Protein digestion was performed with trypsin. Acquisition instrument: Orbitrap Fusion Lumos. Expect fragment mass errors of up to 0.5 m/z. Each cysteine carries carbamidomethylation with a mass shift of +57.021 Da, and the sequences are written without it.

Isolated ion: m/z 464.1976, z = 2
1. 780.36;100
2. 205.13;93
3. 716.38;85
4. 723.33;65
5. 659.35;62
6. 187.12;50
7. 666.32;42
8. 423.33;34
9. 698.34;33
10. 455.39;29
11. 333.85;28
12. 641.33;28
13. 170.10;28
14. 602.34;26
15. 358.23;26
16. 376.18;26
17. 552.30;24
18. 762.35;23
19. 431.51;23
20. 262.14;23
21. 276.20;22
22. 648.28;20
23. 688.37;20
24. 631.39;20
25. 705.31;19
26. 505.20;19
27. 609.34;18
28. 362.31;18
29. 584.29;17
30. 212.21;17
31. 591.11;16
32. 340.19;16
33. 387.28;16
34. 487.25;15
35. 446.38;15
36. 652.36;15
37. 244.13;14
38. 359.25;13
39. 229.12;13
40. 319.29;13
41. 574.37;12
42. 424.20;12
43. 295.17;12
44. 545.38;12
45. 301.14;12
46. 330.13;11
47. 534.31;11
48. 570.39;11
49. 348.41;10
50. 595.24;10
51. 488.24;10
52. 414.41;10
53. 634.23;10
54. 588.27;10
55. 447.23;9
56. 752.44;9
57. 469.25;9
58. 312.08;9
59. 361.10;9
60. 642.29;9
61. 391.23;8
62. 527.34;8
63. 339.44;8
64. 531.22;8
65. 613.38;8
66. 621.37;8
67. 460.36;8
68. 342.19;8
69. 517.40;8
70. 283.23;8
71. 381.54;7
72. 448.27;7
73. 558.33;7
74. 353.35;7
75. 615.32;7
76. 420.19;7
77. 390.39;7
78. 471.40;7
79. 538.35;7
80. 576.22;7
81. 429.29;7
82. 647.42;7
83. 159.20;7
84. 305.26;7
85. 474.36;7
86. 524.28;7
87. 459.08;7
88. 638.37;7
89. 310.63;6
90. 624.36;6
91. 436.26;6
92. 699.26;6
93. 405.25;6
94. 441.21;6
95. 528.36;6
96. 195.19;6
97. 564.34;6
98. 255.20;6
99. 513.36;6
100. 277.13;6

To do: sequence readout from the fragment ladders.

Precursor m/z 464.1976 at 2+ works out to 926.381 Da neutral mass.

y ladder from the C-terminus, baseline water + proton = 19.018:
y? 205.13: +186.11 = a gap (could be W, or A + D, or E + G, or S + V, in either order)
y? 262.14: +57.01 = G
y? 319.29: +57.15 = G
y? 376.18: +56.89 = G
y? 505.20: +129.02 = E
y? 652.36: +147.16 = F
From the last y ion up to MH+: 275.03 = a gap (could be C(+57.02) + D, or F + K/Q, or K/Q + M(+15.99), in either order)

With a proton (1.007) as the starting point, the b ladder from the N-terminus reads:
b2 276.20: +275.19 = a gap (could be C(+57.02) + D, or F + K/Q, or K/Q + M(+15.99), in either order)
b3 423.33: +147.13 = F
b4 552.30: +128.97 = E
b5 609.34: +57.04 = G
b6 666.32: +56.98 = G
b7 723.33: +57.01 = G
b8 780.36: +57.03 = G
From the final b ion to the full peptide (MH+, water subtracted): 129.02 = E

Combined: [275.19]FEGGGGE. These steps give only the mass of each gap.

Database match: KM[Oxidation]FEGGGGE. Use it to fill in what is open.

275.19 Da is KM[Oxidation], whose residues add up to 275.130.
Whole peptide: calculated 926.380 Da, measured 926.381.

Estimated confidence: 99%
Marked peaks: 205.13 is y2+; 262.14 is y3+; 319.29 is y4+; 376.18 is y5+; 505.20 is y6+; 652.36 is y7+; 276.20 is b2+; 423.33 is b3+; 552.30 is b4+; 609.34 is b5+; 666.32 is b6+; 723.33 is b7+; 780.36 is b8+; 187.12 is y2-H2O+; 244.13 is y3-H2O+; 301.14 is y4-H2O+; 487.25 is y6-H2O+; 405.25 is b3-H2O+; 534.31 is b4-H2O+; 648.28 is b6-H2O+; 705.31 is b7-H2O+; 762.35 is b8-H2O+; 524.28 is a4+; 638.37 is a6+; 455.39 is precursor-H2O++; 424.20 is b3+ isotope